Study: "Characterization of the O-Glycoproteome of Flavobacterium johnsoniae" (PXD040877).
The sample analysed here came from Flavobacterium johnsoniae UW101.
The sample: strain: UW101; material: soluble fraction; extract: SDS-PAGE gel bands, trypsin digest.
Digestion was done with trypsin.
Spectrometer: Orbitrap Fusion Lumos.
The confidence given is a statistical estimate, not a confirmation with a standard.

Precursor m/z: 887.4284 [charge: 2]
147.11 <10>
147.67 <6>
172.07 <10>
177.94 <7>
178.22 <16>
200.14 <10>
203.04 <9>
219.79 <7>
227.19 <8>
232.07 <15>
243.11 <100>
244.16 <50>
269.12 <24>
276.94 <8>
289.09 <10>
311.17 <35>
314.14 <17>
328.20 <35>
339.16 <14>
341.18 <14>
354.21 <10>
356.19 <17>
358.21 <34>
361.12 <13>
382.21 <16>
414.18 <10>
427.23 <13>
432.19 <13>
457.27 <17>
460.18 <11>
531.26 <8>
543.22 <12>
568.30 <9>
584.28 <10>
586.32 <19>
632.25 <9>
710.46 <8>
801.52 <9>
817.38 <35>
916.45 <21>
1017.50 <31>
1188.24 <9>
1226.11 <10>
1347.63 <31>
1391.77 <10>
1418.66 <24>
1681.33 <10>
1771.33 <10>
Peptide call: AGNIAGC(+57.02)ITVC(+57.02)AEVNPK 99%
Formula: C73H124N22O25S2; Monoisotopic mass: 1772.8549 Da; Explained intensity: 70%; Backbone bonds with an ion: 11 of 16; From protein: Urocanate hydratase (hutU, A5FIN3); Taxon: Flavobacterium johnsoniae; Neutral mass: 1772.842 Da
Annotated peaks: [(147.11, "y1"), (244.16, "y2"), (358.21, "y3"), (457.27, "y4"), (586.32, "y5"), (817.38, "y7"), (916.45, "y8"), (1017.50, "y9"), (1347.63, "y12"), (1418.66, "y13"), (243.11, "b3"), (356.19, "b4"), (427.23, "b5"), (341.18, "y3-NH3"), (568.30, "y5-H2O"), (339.16, "b4-NH3"), (328.20, "a4"), (172.07, "internal GN"), (232.07, "internal C(+57.02)A"), (289.09, "internal AGC(+57.02)"), (311.17, "internal VNP"), (361.12, "internal C(+57.02)AE"), (432.19, "internal GC(+57.02)IT"), (460.18, "internal VC(+57.02)AE")]